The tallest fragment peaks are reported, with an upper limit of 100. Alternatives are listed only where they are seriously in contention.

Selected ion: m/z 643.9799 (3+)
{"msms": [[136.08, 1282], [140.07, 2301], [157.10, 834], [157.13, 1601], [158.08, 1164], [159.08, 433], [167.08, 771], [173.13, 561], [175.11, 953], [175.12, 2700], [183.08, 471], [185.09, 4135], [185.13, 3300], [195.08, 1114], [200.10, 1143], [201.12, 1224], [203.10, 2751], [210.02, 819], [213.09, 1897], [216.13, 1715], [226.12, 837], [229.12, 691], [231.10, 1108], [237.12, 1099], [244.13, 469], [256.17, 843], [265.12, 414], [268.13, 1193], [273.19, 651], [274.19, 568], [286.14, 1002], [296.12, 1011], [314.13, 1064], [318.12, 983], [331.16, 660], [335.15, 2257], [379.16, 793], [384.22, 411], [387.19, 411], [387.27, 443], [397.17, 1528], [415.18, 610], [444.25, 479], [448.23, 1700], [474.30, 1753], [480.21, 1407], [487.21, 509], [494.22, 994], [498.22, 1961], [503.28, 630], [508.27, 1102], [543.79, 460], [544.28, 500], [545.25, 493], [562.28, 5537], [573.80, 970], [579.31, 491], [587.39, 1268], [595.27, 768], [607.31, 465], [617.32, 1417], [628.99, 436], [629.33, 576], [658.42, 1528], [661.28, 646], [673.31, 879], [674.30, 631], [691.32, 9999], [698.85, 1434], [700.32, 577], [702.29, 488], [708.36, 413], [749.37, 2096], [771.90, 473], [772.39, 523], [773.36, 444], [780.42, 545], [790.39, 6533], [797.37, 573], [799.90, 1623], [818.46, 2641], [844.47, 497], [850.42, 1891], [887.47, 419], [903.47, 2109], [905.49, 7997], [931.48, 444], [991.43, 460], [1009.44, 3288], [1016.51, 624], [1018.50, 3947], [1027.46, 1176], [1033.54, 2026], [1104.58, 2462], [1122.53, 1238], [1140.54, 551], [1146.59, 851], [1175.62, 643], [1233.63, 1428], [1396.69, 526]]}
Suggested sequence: ETTTTYSKDIVENIC[+57.0215]R
Confidence: 99%
Other possibilities: -
Elemental formula: C80H132N22O31S | Calculated mass: 1928.9150 Da | Intensity explained: 53% | Bonds covered: 14 of 15 | Taxon: Mus musculus | Order not fixed by the main ion series: E1-T2
Assignments: Imm-Y = 136.08, y1 = 175.12, int DI-CO = 201.12, a2 = 203.10, b2-H2O = 213.09, int SK = 216.13, int DI = 229.12, b2 = 231.10, int TY-CO = 237.12, int KD = 244.13, int TY = 265.12, b3-H2O = 314.13, y2-NH3 = 318.12, int SKD = 331.16, y2 = 335.15, b4-H2O = 415.18, int SKDI = 444.25, y3 = 448.23, int YSKD = 494.22, y4-NH3 = 545.25, y4 = 562.28, y9++ = 573.80, y10++ = 617.32, y5-H2O = 673.31, y5-NH3 = 674.30, y5 = 691.32, y11++ = 698.85, y12++ = 749.37, y6-NH3 = 773.36, y6 = 790.39, y13++ = 799.90, y14++ = 850.42, y7 = 903.47, b9-H2O = 1009.44, y8 = 1018.50, b9 = 1027.46, b10-H2O = 1122.53, b10 = 1140.54, y9 = 1146.59, y10 = 1233.63, y11 = 1396.69

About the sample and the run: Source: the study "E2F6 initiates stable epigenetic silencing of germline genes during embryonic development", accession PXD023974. Taxon: Mus musculus. Sample details: strain: E14TG2a embryonic stem cells; material: nuclear extract; genotype: control (no tagged E2F6); treatment: anti-HA immunoprecipitation. What were the spectra measured on? Q Exactive Plus.